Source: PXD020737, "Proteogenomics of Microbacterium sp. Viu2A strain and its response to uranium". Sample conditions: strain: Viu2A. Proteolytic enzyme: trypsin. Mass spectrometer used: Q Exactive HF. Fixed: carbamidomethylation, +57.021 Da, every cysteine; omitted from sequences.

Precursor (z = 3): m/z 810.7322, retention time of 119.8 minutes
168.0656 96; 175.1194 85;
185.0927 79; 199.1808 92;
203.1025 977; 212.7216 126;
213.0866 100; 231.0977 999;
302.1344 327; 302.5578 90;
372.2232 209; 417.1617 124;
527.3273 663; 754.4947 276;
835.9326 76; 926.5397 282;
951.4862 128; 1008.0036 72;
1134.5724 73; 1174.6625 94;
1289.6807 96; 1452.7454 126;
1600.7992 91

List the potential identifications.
{"TEADLTEAFYDTFGDKVPAALR": "firm"}

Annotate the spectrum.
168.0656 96 none; 175.1194 85 y1;
185.0927 79 none; 199.1808 92 none;
203.1025 977 a2; 212.7216 126 none;
213.0866 100 b2-18; 231.0977 999 b2;
302.1344 327 b3; 302.5578 90 none;
372.2232 209 none; 417.1617 124 b4;
527.3273 663 y5; 754.4947 276 y7;
835.9326 76 y15^2; 926.5397 282 y9;
951.4862 128 none; 1008.0036 72 none;
1134.5724 73 none; 1174.6625 94 y11;
1289.6807 96 y12; 1452.7454 126 y13;
1600.7992 91 none

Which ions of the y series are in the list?
y1, y5, y7, y9, y11, y12, y13 and y15.